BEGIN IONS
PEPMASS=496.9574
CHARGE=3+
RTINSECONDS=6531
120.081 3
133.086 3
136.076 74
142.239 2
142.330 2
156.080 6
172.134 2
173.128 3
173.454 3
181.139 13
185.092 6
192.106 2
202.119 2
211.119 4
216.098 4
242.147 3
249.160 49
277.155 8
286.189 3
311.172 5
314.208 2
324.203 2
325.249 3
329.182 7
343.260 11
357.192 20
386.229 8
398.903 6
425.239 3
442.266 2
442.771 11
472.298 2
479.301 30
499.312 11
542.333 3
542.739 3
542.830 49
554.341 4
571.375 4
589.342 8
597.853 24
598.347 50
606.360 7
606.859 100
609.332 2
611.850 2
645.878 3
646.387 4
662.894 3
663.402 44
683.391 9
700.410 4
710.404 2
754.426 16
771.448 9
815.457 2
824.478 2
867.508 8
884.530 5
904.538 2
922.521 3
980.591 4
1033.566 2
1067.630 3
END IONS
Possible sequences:
  YLQSLLAEVER[+6.0201]R[+6.0201]	near certain, 99%
Precursor error: +0.3 ppm | Share of listed intensity explained: 79% | Bond coverage: 11 of 11 | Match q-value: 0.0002 | Protein: Luc7-like protein 3 (LUC7L3, O95232) | Organism: Homo sapiens | Order taken from the database: none
Marked peaks: 181.139 y1+, 343.260 y2+, 172.134 y2++, 472.298 y3+, 571.375 y4+, 286.189 y4++, 700.410 y5+, 771.448 y6+, 386.229 y6++, 884.530 y7+, 442.771 y7++, 499.312 y8++, 542.830 y9++, 606.859 y10++, 663.402 y11++, 277.155 b2+, 325.249 y2-H2O+, 554.341 y4-NH3+, 683.391 y5-NH3+, 754.426 y6-NH3+, 867.508 y7-NH3+, 980.591 y8-NH3+, 1067.630 y9-NH3+, 597.853 y10-H2O++, 598.347 y10-NH3++, 249.160 a2+, 216.098 int. QS, 242.147 int. LQ, 311.172 int. LQS-H2O, 314.208 int. SLL, 329.182 int. LQS, 442.266 int. LQSL, 136.076 Y immonium

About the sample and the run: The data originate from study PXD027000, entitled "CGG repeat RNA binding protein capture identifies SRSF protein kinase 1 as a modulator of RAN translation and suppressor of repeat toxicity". Species sampled: Homo sapiens. Peptides were produced with trypsin as the protease. How were the spectra acquired? On Orbitrap Fusion, using HCD.